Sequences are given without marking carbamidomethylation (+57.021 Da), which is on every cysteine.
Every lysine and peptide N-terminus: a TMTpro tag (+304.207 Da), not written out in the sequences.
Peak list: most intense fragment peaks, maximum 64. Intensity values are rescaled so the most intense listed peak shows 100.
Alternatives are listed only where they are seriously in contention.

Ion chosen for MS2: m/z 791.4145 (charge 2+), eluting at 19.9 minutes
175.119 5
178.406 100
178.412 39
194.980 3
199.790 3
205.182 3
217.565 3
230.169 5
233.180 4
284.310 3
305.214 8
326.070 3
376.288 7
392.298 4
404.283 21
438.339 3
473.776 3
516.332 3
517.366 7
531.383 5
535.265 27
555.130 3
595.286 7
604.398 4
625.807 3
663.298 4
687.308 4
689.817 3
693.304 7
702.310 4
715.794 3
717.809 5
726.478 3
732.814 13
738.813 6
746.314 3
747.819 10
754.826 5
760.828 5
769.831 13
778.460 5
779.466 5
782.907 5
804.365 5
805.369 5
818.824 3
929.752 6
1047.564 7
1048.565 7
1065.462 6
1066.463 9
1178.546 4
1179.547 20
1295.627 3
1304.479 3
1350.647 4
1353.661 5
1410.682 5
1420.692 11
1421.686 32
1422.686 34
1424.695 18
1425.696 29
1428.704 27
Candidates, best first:
1) VLSSSPGDSCLR, probability 99%
Chemical formula: C59[13C]7H113N17[15N]2O23S | Calculated monoisotopic mass: 1580.8153 Da | Explained intensity: 20% | Organism: Homo sapiens | Precursor neutral mass: 1580.814 Da | Specificity: one end was not made by the enzyme | Order not fixed by the main ion series: P6-D8, S9-L11
Interpreted peaks:
175.119 5 y1
178.406 100 unassigned
178.412 39 unassigned
194.980 3 unassigned
199.790 3 unassigned
205.182 3 unassigned
217.565 3 unassigned
230.169 5 unassigned
233.180 4 unassigned
284.310 3 unassigned
305.214 8 intact tag
326.070 3 unassigned
376.288 7 a1
392.298 4 unassigned
404.283 21 b1
438.339 3 unassigned
473.776 3 unassigned
516.332 3 unassigned
517.366 7 b2
531.383 5 unassigned
535.265 27 y4
555.130 3 unassigned
595.286 7 unassigned
604.398 4 b3
625.807 3 unassigned
663.298 4 unassigned
687.308 4 unassigned
689.817 3 unassigned
693.304 7 unassigned
702.310 4 unassigned
715.794 3 unassigned
717.809 5 unassigned
726.478 3 unassigned
732.814 13 unassigned
738.813 6 unassigned
746.314 3 unassigned
747.819 10 unassigned
754.826 5 unassigned
760.828 5 unassigned
769.831 13 unassigned
778.460 5 b5
779.466 5 unassigned
782.907 5 p-NH3++
804.365 5 y7
805.369 5 y7 M+1
818.824 3 unassigned
929.752 6 unassigned
1047.564 7 b8
1048.565 7 b8 M+1
1065.462 6 y10
1066.463 9 unassigned
1178.546 4 y11
1179.547 20 unassigned
1295.627 3 unassigned
1304.479 3 unassigned
1350.647 4 unassigned
1353.661 5 unassigned
1410.682 5 unassigned
1420.692 11 unassigned
1421.686 32 unassigned
1422.686 34 unassigned
1424.695 18 unassigned
1425.696 29 unassigned
1428.704 27 unassigned

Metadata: The sample was prepared from Homo sapiens. Conditions of this sample: strain: HCT116; material: cell lysate; extract: soluble fraction after 48-58 °C heat gradient; multiplexed treatments: water control, O-acetyl-ADP-ribose, ADP-ribose, nicotinamide, NAD, AMP (1 mM each). Proteolysis: trypsin. The instrument in this experiment was Orbitrap Fusion Lumos; ions were fragmented by HCD.